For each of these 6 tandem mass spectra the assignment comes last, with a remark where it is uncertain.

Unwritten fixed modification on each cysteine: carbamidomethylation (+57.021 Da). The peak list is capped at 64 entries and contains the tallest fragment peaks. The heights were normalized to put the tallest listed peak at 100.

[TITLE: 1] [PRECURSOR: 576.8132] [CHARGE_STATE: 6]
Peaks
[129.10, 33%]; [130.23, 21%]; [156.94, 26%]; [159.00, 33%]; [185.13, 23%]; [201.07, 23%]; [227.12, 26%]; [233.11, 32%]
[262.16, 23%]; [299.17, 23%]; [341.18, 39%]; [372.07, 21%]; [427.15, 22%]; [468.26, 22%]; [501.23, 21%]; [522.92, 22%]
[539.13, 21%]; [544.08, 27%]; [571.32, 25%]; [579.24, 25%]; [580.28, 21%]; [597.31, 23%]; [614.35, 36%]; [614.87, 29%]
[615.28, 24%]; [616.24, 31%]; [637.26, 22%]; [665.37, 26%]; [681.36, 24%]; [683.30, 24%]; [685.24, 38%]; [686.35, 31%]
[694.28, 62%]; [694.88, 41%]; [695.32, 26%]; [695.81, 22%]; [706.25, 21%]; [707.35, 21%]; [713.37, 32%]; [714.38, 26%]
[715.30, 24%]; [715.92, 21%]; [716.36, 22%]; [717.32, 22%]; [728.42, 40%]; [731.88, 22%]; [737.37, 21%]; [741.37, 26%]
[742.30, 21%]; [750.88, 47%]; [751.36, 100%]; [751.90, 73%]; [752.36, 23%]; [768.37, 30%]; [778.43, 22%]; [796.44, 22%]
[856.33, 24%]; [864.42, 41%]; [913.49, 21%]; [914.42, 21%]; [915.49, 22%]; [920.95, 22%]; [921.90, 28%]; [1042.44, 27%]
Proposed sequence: VAQQEKPGAIHIDLPENIAAMSVEGKPLKQDK picked at isotope +1 (99%)
Monoisotopic mass: 3453.8290 Da | Order not fixed by the main ion series: V1-Q3, E5-D13, P15-E16, N17-A19, A20-V23, G25-K26, P27-Q30, D31-K32
What each peak is: [(129.10, "y1-H2O"), (262.16, "y2"), (299.17, "b3"), (427.15, "b4"), (694.28, "b13^2"), (715.92, "y13^2"), (728.42, "y6"), (750.88, "b14^2"), (864.42, "b16^2"), (913.49, "y8"), (1042.44, "y9")]

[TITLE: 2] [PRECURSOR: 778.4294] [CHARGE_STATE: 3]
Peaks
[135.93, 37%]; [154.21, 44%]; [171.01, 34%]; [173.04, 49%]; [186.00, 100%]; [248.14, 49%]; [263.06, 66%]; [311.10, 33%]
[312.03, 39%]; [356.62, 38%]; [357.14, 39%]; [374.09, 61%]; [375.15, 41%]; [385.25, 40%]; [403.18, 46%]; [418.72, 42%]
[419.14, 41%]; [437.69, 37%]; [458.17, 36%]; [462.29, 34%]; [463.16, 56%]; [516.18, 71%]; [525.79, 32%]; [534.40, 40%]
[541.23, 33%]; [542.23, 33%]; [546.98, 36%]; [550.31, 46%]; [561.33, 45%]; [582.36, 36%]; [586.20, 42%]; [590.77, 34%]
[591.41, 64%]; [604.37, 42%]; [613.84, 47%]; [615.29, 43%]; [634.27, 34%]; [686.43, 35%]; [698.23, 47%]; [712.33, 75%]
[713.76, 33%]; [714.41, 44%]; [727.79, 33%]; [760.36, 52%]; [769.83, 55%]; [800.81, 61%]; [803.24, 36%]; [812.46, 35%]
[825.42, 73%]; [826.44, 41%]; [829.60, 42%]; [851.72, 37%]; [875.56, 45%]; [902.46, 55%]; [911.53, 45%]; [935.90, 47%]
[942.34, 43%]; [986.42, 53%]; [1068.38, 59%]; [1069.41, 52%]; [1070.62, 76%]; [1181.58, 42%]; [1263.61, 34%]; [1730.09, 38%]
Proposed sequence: NVPYLVAAPLLIQDIYSWTR picked at isotope +1 (80%) / another sequence or form (20%)
What each peak is: [(135.93, "imm Y"), (186.00, "a2"), (311.10, "b3"), (462.29, "y3"), (686.43, "b6"), (712.33, "y5"), (825.42, "y6"), (826.44, "y6 13C"), (935.90, "b17^2"), (1068.38, "y8"), (1181.58, "y9")]

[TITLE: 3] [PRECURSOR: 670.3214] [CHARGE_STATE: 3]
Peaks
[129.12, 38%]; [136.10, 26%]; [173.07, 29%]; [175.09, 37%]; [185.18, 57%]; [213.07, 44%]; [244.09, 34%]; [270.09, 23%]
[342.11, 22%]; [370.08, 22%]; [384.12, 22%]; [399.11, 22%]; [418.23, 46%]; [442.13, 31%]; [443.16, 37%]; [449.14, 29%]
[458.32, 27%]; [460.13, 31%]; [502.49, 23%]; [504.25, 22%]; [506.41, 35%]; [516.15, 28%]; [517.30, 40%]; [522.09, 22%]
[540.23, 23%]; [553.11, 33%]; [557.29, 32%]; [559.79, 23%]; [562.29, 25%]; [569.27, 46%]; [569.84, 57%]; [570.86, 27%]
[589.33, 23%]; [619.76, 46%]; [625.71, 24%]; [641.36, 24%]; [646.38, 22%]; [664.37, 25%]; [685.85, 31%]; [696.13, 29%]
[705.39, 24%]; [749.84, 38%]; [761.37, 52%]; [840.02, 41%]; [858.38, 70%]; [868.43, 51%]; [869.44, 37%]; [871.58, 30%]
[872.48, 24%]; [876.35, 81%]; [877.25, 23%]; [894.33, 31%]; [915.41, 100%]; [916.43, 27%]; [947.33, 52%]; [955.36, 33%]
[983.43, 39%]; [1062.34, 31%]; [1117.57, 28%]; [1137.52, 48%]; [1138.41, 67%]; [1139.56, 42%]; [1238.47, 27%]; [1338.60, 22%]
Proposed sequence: VINEDTVTPGN(deam)GFGTHGHR (90%)
Monoisotopic mass: 2007.9399 Da | Order not fixed by the main ion series: N3-V7, P9-G10, G12-F13, G14-T15, H16-H18
What each peak is: [(175.09, "y1"), (185.18, "a2"), (213.07, "b2"), (506.41, "y4"), (562.29, "b11-H2O^2"), (569.27, "y11^2"), (589.33, "y5-H2O"), (619.76, "y12^2"), (646.38, "y6-H2O"), (664.37, "y6"), (868.43, "y8"), (955.36, "y18^2"), (983.43, "y9"), (1137.52, "y11"), (1238.47, "y12")]

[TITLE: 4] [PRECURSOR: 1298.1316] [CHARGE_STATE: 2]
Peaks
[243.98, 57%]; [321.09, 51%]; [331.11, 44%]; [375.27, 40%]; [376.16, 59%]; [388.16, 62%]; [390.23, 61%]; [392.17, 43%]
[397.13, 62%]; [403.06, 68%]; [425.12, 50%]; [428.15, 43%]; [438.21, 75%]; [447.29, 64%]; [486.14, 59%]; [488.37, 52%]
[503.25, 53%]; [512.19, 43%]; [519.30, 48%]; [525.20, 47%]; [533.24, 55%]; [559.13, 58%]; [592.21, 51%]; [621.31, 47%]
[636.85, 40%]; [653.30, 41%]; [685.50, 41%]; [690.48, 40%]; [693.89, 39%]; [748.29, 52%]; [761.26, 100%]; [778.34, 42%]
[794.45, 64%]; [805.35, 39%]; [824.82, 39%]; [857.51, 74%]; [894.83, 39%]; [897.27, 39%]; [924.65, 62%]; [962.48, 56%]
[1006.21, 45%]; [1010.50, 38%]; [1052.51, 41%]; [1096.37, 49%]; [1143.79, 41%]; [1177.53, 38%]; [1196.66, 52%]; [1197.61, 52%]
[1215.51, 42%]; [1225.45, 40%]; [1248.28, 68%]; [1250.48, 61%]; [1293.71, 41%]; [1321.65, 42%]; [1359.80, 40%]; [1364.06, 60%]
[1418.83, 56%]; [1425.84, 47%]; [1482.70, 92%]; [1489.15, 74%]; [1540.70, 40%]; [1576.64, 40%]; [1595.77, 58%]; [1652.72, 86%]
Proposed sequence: GQFSSSSNFAVGDNPLELAVADVNR picked at isotope +1 (70%) / another sequence or form (30%)
What each peak is: [(388.16, "y3"), (503.25, "y4"), (857.51, "y8"), (1196.66, "y11"), (1425.84, "y13"), (1482.70, "y14"), (1652.72, "y16")]

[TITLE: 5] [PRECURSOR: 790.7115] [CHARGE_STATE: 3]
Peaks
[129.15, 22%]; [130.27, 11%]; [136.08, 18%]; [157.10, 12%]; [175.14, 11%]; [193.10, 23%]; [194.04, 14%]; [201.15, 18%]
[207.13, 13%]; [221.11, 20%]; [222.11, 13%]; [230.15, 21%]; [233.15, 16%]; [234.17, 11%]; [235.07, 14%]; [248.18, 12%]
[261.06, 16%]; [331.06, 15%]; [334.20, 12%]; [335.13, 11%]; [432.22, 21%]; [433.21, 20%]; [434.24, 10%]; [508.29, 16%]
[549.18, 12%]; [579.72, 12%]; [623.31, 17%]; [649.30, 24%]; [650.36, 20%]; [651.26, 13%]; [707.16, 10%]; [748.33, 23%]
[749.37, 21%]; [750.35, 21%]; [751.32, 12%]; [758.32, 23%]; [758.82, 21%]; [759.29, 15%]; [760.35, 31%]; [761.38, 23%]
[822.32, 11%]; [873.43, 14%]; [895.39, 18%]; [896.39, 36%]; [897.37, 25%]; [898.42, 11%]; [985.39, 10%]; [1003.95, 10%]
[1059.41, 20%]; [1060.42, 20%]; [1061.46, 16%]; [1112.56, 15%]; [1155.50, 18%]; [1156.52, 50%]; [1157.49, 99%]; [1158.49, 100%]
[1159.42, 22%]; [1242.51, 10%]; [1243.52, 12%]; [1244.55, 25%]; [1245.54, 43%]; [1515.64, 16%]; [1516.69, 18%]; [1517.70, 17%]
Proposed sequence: FSQDFTKPCEQQIHDLFTK picked at isotope +1 (98%)
Monoisotopic mass: 2368.1158 Da | Order not fixed by the main ion series: F1-S2, D4-T6, P8-Q12, L16-F17, T18-K19
What each peak is: [(129.15, "y1-H2O"), (207.13, "a2"), (230.15, "y2-H2O"), (235.07, "b2"), (248.18, "y2"), (508.29, "y4"), (623.31, "y5"), (758.32, "y12^2"), (760.35, "y6"), (822.32, "y13^2"), (873.43, "y7"), (1003.95, "y16^2"), (1515.64, "y12"), (1516.69, "y12 13C")]

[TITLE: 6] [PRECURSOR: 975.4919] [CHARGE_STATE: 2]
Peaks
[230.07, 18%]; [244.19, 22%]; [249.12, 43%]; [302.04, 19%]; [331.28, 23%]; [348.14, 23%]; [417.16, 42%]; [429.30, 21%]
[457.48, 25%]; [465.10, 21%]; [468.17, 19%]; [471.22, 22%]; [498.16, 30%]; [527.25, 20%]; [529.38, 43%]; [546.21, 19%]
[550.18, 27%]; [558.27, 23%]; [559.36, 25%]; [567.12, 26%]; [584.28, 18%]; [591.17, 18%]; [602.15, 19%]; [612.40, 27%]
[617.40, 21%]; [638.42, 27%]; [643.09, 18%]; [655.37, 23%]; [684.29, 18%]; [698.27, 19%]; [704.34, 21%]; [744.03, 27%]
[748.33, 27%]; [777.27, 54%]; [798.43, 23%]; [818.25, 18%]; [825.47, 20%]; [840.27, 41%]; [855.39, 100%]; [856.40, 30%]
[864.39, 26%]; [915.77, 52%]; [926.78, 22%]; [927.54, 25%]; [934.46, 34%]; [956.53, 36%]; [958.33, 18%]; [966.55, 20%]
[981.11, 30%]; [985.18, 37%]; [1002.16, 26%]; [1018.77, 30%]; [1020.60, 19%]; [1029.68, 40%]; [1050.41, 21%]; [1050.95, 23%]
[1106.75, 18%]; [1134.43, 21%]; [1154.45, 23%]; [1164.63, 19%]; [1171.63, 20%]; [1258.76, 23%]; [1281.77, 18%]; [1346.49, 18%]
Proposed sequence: M(ox)TVSESETLTPTSLVNPK (75%) / another sequence or form (25%)
What each peak is: [(244.19, "y2"), (249.12, "b2"), (348.14, "b3"), (417.16, "b4-H2O"), (457.48, "y4"), (546.21, "b5-H2O"), (855.39, "y8"), (856.40, "y8 13C"), (956.53, "y9"), (966.55, "prec-H2O^2"), (1281.77, "y12-H2O")]

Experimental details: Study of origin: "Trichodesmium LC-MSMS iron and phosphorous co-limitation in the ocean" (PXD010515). The sample comes from Trichodesmium erythraeum IMS101. Digested with trypsin. The spectra were recorded on Orbitrap Fusion. Low-resolution MS/MS; allow 0.5 m/z on fragment masses.